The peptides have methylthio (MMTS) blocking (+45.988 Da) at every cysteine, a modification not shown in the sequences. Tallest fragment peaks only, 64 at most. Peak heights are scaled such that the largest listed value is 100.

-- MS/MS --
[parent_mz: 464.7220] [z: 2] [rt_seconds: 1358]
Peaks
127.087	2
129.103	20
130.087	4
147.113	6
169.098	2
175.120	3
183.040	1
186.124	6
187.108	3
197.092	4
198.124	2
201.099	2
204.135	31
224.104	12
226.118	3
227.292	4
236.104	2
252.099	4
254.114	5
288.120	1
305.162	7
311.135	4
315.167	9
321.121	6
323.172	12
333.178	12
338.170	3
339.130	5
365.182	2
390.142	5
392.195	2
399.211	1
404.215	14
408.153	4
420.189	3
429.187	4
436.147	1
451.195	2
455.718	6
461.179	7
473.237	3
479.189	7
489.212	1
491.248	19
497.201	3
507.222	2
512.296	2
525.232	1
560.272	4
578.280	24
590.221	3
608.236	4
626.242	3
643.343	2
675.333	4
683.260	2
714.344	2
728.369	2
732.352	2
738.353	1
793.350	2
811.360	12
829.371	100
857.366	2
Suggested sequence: VD(-h2o)GPSSAEGK
Estimated confidence: good
Modifications: dehydration on D2
Theoretical neutral mass: 927.4298 Da
Matched intensity: 73%
Cleavages seen: 9 of 9
Observed mass: 927.429 Da
Order taken from the database: none
Peak labels: 129.103 -> y1-H2O; 130.087 -> y1-NH3; 147.113 -> y1; 169.098 -> a2; 186.124 -> y2-H2O; 187.108 -> y2-NH3; 197.092 -> b2; 204.135 -> y2; 226.118 -> a3; 236.104 -> b3-H2O; 252.099 -> int(D(-h2o)GP); 254.114 -> b3; 288.120 -> int(SAE); 315.167 -> y3-H2O; 333.178 -> y3; 338.170 -> y7 2+; 339.130 -> int(D(-h2o)GPS); 404.215 -> y4; 420.189 -> b5-H2O; 455.718 -> precursor-H2O 2+; 473.237 -> y5-H2O; 491.248 -> y5; 507.222 -> b6-H2O; 525.232 -> b6; 560.272 -> y6-H2O; 578.280 -> y6; 675.333 -> y7; 714.344 -> y8-H2O; 732.352 -> y8; 811.360 -> y9-H2O; 829.371 -> y9

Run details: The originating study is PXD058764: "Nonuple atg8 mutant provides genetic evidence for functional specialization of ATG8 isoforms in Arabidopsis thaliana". The sample analysed here came from Arabidopsis thaliana. Sample details: strain: Col-0; material: seedlings, 7-day-old; extract: streptavidin pull-down of biotinylated proteins, on-bead trypsin digest. The protease here was trypsin. Fragment spectra were generated by HCD and measured on Orbitrap Exploris 480.